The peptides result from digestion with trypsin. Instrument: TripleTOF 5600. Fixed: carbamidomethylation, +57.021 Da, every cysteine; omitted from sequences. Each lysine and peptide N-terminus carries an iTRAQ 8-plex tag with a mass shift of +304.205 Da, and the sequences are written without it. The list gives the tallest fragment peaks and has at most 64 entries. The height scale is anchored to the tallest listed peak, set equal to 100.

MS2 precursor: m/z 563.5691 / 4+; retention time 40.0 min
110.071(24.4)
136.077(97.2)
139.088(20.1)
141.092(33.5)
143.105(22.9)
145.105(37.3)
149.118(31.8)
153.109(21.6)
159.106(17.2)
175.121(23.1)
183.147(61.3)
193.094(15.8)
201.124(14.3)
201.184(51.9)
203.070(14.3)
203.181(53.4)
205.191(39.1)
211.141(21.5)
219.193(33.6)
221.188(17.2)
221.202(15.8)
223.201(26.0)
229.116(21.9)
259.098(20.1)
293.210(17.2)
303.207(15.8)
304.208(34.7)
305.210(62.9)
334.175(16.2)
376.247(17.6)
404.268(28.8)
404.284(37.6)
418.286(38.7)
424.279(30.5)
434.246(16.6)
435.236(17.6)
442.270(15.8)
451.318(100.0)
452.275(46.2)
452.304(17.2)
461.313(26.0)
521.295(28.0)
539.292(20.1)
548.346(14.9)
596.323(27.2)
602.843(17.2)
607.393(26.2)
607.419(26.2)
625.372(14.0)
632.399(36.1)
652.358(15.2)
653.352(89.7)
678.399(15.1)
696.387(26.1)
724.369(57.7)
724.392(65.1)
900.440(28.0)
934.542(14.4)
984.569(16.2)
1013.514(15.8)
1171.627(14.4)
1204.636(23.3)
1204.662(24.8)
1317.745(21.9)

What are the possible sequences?
1. FSGGAPILGYYVDKR (0.99)

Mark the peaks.
immonium Y 136.08, b4 653.35, b5 724.39, cleaved tag 305.21, b1 452.28, y2^2 304.21, a1 424.28, b2-H2O 521.30, b3 596.32, y2 607.42, y7 1204.66, y1 175.12, y8 1317.75, y7^2 602.84, y5 984.57, internal LGY 334.18, b7 934.54

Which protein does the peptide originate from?
Myomesin 2 (MYOM2, A0ABI7VVK2), residues 777 to 791.

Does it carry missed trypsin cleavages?
The enzyme failed to cut after K14, giving a count of 1.

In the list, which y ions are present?
y1, y2, y5, y7 and y8.